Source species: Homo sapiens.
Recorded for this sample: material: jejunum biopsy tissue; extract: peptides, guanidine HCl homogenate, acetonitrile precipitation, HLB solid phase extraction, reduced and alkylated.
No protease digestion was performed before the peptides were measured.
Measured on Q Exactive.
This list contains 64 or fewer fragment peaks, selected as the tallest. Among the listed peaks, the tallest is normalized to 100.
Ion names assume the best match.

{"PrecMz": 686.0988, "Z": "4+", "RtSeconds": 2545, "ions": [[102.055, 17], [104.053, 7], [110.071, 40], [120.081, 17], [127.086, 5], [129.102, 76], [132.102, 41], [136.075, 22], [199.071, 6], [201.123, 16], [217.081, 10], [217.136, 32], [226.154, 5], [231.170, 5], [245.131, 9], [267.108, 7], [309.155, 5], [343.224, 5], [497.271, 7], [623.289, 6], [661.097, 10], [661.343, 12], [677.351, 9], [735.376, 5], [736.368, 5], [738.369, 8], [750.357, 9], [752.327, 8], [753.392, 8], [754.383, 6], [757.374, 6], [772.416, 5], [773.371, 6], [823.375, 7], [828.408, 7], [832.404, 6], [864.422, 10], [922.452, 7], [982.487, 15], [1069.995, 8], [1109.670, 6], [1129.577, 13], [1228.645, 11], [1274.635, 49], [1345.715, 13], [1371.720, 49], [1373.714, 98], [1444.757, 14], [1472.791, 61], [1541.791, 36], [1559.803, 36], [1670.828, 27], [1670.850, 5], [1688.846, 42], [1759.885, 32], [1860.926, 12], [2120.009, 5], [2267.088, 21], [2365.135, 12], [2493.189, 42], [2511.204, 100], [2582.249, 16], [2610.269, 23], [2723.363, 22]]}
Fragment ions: E immonium = 102.055 | M immonium = 104.053 | H immonium = 110.071 | y1+ = 132.102 | internal-SE-H2O = 199.071 | internal-SE = 217.081 | a2+ = 217.136 | y2+ = 231.170 | b2+ = 245.131 | internal-HE = 267.108 | y4+ = 497.271 | y6-H2O+ = 735.376 | y6+ = 753.392 | y7-NH3+ = 864.422 | b17-NH3++ = 922.452 | y8+ = 982.487 | b11+ = 1274.635 | a12+ = 1345.715 | b12+ = 1373.714 | b14-H2O+ = 1541.791 | b14+ = 1559.803 | b15-H2O+ = 1670.850 | b15+ = 1688.846 | b16+ = 1759.885 | b17+ = 1860.926 | b21-NH3+ = 2365.135 | b22-H2O+ = 2493.189 | b22+ = 2511.204 | b23+ = 2610.269
What it could be: {"MIKTIETRDGEVVSEATQQQHEVL": 0.99}
PTMs: none
Formula: C115H193N33O42S
Calculated monoisotopic mass: 2740.3702 Da
Intensity explained: 59%
Bonds covered: 11 of 23
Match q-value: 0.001
Protein match: Desmin (DES, P17661)
Location: 447-470
Protein's organism: Homo sapiens
Precursor neutral mass: 2740.366 Da
Order not shown by the fragments: M1-I2, K3-E11, V13-S14, H21-E22